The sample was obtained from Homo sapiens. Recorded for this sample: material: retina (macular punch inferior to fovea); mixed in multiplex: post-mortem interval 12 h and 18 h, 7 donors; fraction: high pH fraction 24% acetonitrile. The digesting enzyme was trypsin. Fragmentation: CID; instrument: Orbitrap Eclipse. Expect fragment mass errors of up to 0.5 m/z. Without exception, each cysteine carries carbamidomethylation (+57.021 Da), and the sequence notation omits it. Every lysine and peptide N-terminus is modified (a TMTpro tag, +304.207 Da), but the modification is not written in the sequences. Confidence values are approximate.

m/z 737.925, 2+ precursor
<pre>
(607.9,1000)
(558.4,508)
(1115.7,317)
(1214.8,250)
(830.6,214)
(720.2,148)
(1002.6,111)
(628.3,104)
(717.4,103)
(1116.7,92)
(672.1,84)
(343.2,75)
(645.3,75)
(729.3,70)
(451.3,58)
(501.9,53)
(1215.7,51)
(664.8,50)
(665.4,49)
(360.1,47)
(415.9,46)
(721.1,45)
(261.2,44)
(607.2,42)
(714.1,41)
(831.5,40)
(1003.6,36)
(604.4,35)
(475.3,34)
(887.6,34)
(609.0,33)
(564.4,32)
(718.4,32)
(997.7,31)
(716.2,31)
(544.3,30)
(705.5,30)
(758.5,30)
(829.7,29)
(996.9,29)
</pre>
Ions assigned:
261.2 → y2 +QN
360.1 → y3 +V
645.3 → y6 +GDI
758.5 → y7 +L
475.3 → b2 +AV
604.4 → b3 +E
717.4 → b4 +L
830.6 → b5 +L
887.6 → b6 +G
1002.6 → b7 +D
1115.7 → b8 +I
1214.8 → b9 +V
343.2 → y3-NH3
628.3 → y6-NH3
718.4 → b4 isotope
831.5 → b5 isotope
1003.6 → b7 isotope
1116.7 → b8 isotope
1215.7 → b9 isotope
Peptide candidates: {"AVELLGDIVQN": 0.99}
Matched intensity: 41%; Bond coverage: 8 of 10; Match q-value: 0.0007; From protein: Cytochrome b-c1 complex subunit 1, mitochondrial (UQCRC1, P31930); Protein positions: 143-153; Species: Homo sapiens; Observed mass: 1473.835 Da